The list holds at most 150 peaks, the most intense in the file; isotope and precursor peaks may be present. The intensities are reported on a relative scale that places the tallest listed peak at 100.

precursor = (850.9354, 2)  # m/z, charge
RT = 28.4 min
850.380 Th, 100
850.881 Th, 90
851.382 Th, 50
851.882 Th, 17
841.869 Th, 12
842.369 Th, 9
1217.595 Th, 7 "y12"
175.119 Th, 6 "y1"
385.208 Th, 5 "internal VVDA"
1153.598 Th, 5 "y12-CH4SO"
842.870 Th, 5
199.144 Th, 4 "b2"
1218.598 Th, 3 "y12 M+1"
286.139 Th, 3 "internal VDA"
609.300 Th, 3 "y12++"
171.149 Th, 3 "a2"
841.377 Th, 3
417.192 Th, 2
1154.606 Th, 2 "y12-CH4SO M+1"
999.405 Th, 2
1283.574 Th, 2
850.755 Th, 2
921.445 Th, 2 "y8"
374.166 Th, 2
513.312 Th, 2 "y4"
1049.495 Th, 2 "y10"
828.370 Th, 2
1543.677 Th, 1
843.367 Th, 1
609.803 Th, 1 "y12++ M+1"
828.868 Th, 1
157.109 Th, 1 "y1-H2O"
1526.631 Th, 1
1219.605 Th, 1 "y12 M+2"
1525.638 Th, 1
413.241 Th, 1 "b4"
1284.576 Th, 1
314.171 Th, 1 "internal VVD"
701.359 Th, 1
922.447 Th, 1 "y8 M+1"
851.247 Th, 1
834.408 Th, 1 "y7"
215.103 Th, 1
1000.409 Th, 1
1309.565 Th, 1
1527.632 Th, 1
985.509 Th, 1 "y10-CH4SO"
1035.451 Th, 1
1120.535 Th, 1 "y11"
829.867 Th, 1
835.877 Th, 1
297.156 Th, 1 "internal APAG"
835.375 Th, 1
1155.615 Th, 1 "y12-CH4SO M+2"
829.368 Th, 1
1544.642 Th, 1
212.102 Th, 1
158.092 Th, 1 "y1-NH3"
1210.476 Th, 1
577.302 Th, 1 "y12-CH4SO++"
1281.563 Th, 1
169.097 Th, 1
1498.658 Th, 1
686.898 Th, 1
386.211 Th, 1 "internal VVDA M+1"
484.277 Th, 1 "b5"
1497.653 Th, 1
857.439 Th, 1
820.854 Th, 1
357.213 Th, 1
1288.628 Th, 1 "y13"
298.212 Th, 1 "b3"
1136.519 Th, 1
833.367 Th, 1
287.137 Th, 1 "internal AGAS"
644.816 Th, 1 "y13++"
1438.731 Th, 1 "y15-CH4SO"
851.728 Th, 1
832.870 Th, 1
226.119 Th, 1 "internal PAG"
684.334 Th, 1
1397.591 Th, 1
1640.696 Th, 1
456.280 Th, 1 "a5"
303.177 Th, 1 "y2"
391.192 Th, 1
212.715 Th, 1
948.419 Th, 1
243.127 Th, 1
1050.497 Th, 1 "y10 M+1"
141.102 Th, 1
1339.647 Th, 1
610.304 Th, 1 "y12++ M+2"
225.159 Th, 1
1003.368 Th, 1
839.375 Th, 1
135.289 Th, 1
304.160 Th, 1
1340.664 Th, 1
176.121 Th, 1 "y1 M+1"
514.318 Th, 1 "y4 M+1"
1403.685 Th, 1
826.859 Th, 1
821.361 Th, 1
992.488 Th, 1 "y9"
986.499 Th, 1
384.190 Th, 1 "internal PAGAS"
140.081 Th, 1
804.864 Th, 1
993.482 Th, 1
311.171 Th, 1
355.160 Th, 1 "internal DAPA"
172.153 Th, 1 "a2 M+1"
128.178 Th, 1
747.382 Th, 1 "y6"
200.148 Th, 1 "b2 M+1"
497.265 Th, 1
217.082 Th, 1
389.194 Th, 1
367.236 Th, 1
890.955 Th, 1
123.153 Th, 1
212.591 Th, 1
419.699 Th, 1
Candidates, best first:
#1 VVVDAPAGASSSM[Oxidation]PLQR | secure
Calculated mass: 1699.8563 Da
Precursor error: -0.0 ppm
Bonds covered: 13 of 16
Order taken from the database: S12-M13, P14-L15
Likely also present: RMEFTSSC[Carbamidomethyl]PNVSER [z=2] - y2 304.16, y3 391.19, b3 417.19, y6 701.36, b7 839.38, y8 948.42, b8 999.41, y9 1035.45, y11 1283.57, b11 1309.57, b13 1525.64

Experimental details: The sample is from Bos taurus. Digest: trypsin. Fragment spectra were generated by HCD and measured on Q Exactive Plus.